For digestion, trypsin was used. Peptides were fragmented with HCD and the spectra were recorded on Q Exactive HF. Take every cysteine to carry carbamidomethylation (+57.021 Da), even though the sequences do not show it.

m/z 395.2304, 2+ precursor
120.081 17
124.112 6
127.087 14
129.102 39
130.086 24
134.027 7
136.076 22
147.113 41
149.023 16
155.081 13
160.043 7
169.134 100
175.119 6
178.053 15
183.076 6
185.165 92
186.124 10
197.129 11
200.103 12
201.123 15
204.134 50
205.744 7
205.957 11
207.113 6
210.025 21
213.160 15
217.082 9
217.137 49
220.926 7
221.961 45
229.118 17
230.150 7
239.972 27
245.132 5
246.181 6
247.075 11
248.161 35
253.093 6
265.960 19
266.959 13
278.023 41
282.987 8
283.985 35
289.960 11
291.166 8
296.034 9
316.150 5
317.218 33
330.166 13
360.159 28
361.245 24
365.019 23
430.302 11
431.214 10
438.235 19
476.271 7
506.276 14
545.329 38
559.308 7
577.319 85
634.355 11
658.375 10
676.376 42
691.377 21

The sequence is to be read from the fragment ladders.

The precursor is at m/z 395.2304, its charge is 2+, and its neutral mass is 788.446 Da.

Here is the y series, read from the C-terminus and starting from water plus a proton (19.018):
y1 147.113: +128.095 = K
y2 204.134: +57.021 = G
y3 317.218: +113.084 = L/I
y4 430.302: +113.084 = L/I
y5 545.329: +115.027 = D
y6 676.376: +131.047 = M
Difference between MH+ and the last y ion: 113.08 = L/I

Beginning at a proton (1.007), read the b ions from the N-terminus:
b2 245.132: +244.125 = a gap that fits F + P, or L/I + M (order open)
b3 360.159: +115.027 = D

Matched to LMDIIGK, 788.447 Da calc. The masses do not tell L from I, so that choice is not read from the ladders.

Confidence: firm, 99%
Peak identities: y_1 = 147.113 | y_2 = 204.134 | y_3 = 317.218 | y_4 = 430.302 | y_5 = 545.329 | y_6 = 676.376 | b_2 = 245.132 | b_3 = 360.159 | y_1-H2O = 129.102 | y_1-NH3 = 130.086 | y_2-H2O = 186.124 | a_2 = 217.137